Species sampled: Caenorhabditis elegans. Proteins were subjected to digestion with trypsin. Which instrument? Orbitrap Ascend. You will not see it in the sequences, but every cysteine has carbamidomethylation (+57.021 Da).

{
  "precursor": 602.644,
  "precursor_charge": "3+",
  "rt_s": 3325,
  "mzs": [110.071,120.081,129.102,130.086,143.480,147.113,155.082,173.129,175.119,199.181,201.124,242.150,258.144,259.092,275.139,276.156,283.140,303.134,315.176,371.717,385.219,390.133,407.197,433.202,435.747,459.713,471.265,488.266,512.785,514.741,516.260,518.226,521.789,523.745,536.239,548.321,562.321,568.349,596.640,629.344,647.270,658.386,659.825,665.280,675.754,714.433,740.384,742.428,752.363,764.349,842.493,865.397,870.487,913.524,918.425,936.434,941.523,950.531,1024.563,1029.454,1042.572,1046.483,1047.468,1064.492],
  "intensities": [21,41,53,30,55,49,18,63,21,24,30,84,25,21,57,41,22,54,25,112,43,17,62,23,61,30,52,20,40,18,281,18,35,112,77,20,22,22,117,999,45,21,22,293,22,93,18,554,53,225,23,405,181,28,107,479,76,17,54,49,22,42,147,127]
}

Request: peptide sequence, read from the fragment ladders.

Charge 3+ and m/z 602.644 put the neutral mass of the precursor at 1804.910 Da.

In the y series, reading runs from the C-terminus and begins at water plus a proton (19.018):
y1 147.113: +128.095 = K
y2 276.156: +129.043 = E
y3 407.197: +131.041 = M
y4 536.239: +129.042 = E
y5 665.280: +129.041 = E
y6 764.349: +99.069 = V
y7 865.397: +101.048 = T
y8 936.434: +71.037 = A
y9 1064.492: +128.058 = Q
Final y -> MH+: 741.43 = a gap that this step does not resolve

b series, reading in from the N-terminus, initial value a proton (1.007):
b(n) 385.219: +384.212 = a gap that this step does not resolve
b(n) 516.260: +131.041 = M
b(n) 629.344: +113.084 = L/I
b(n) 742.428: +113.084 = L/I
b(n) 870.487: +128.059 = Q
b(n) 941.523: +71.036 = A
b(n) 1042.572: +101.049 = T

From these steps alone: [gap 384.212]MLLQATVEEMEK. L stands for leucine or isoleucine, which have the same mass.

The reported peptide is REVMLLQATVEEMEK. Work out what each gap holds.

- REV: calculated 384.212, observed 384.212
Peptide mass: 1804.906 Da (calculated).

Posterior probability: 99%
Fragment annotation:
  129.102 y1-H2O
  130.086 y1-NH3
  147.113 y1
  173.129 internal TV-CO
  201.124 internal TV
  242.150 internal LQ
  258.144 y2-H2O
  259.092 internal EE
  276.156 y2
  315.176 b5²⁺
  371.717 b6²⁺
  385.219 b3
  390.133 internal EEM
  407.197 y3
  433.202 y7²⁺
  435.747 b7²⁺
  459.713 y8-H2O²⁺
  471.265 b8²⁺
  488.266 a4
  512.785 b9-H2O²⁺
  516.260 b4
  518.226 y4-H2O
  521.789 b9²⁺
  523.745 y9-H2O²⁺
  536.239 y4
  562.321 b10-H2O²⁺
  596.640 precursor-H2O³⁺
  629.344 b5
  647.270 y5-H2O
  665.280 y5
  714.433 a6
  742.428 b6
  764.349 y6
  842.493 a7
  865.397 y7
  870.487 b7
  913.524 a8
  918.425 y8-H2O
  936.434 y8
  941.523 b8
  1024.563 b9-H2O
  1042.572 b9
  1046.483 y9-H2O
  1047.468 y9-NH3
  1064.492 y9